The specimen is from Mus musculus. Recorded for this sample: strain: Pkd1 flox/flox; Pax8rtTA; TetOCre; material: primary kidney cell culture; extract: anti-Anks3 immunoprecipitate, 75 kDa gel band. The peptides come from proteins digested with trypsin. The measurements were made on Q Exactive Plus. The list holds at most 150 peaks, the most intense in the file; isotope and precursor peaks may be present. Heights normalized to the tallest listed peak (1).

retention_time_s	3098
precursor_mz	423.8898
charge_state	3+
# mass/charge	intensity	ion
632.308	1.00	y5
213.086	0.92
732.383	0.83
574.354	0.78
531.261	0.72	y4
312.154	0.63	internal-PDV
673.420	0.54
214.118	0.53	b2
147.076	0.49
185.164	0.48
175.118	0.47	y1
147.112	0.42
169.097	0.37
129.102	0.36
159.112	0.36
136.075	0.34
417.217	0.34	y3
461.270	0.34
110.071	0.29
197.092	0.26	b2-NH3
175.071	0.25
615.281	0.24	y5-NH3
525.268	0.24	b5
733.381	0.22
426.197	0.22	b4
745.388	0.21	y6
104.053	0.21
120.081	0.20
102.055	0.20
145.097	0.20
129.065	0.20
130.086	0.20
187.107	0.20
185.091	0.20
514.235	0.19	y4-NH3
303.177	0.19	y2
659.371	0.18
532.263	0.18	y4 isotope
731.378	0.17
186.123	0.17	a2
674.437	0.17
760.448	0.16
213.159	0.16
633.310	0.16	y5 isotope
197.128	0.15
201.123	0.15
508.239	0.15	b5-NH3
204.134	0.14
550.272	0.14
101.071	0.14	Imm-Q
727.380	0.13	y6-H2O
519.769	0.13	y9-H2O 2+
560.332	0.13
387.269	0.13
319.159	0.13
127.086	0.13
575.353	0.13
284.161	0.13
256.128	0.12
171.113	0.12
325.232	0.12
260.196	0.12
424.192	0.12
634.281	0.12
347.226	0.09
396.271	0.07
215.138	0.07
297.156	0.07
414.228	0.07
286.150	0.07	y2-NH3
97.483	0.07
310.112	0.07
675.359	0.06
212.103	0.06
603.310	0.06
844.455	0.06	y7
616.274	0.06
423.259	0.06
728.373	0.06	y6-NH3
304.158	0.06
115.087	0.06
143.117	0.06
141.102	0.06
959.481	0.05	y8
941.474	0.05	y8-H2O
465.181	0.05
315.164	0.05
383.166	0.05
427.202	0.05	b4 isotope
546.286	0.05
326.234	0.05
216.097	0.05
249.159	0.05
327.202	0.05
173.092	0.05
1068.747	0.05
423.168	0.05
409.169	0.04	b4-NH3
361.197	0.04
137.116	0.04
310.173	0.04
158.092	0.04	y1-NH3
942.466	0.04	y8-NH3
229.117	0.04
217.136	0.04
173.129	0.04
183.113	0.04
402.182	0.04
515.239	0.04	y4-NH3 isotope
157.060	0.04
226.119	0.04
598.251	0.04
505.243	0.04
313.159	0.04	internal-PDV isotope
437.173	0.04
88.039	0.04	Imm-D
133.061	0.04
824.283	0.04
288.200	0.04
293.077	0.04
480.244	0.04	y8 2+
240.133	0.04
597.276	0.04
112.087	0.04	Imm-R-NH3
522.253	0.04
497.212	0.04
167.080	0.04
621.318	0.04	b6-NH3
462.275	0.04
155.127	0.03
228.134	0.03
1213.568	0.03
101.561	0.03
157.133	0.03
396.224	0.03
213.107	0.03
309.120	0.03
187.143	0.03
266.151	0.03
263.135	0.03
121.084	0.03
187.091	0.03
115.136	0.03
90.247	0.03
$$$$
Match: VNPDVLTNNQR
Chance of being right: 99%
PTMs: none
Formula: C52H88N18O19
Precursor error: +0.2 ppm
Intensity explained: 33%
Cleavages seen: 9 of 10
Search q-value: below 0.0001
Protein: Sciellin (Scel, Q9EQG3)
Residues: 428-438
Probably co-isolated: SSVINSLK, 2+, precursor 424.25. Ions: y1 147.112, b2 175.071, y2 260.196, y3 347.226, y4 461.270, y5 574.354, y6 673.420, y7 760.448